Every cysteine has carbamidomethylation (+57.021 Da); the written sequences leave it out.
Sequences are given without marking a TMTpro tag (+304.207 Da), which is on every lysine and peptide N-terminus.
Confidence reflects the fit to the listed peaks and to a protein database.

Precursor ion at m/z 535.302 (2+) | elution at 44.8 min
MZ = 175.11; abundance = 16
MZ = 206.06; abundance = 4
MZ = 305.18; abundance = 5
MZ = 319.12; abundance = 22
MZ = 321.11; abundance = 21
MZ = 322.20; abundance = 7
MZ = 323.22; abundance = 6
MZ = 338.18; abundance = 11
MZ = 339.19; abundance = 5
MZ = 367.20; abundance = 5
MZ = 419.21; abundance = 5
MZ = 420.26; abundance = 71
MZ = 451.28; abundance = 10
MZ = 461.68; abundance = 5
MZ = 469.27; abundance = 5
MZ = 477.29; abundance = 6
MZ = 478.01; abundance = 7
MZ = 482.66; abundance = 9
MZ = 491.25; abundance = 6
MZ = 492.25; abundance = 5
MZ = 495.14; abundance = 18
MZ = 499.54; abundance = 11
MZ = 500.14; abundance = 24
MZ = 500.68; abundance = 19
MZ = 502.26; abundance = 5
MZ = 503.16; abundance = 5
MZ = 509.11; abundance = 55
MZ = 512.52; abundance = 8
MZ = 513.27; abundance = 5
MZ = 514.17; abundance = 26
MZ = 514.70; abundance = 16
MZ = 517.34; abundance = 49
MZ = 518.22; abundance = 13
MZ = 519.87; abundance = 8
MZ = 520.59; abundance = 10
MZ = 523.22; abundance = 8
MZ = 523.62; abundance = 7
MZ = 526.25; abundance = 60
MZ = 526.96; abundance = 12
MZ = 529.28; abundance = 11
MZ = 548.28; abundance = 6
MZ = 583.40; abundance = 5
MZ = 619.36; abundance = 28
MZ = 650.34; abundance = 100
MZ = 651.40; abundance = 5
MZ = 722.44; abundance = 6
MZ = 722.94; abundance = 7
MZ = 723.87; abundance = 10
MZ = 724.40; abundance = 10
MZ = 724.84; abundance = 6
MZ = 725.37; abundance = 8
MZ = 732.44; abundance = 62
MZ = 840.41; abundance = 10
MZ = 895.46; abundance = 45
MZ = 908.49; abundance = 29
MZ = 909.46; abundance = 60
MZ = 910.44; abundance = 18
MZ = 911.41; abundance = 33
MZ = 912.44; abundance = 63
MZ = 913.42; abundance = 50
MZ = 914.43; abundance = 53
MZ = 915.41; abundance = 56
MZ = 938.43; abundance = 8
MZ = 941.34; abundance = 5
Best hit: DGAAIYR
Chance of being right: 0.99
PTMs: only the fixed ones | Elemental formula: C41[13C]7H77N11[15N]2O14 | Explained intensity: 34% | Cleavages seen: 6 of 6 | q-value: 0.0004 | Protein match: Cobalt-precorrin-8x methylmutase (KY5_6083, A0A291QHB7) | Position in protein: 12-18 | Taxon: Streptomyces formicae | Precursor neutral mass: 1068.589 Da | Stretches of unproven order: none
Fragment annotation: y6 650.34, b1 420.26, b5 732.44, precursor-H2O++ 526.25, b6 895.46, b4 619.36, y2-NH3 321.11, y1 175.11, y2 338.18, y3 451.28, b2 477.29, b3 548.28, y6 M+1 651.40

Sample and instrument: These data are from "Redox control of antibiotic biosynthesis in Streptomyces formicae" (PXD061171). Biological source: Streptomyces formicae. The digest was prepared with trypsin. The spectra come from Orbitrap Eclipse, and fragmentation was by CID. Expect fragment mass errors of up to 0.5 m/z.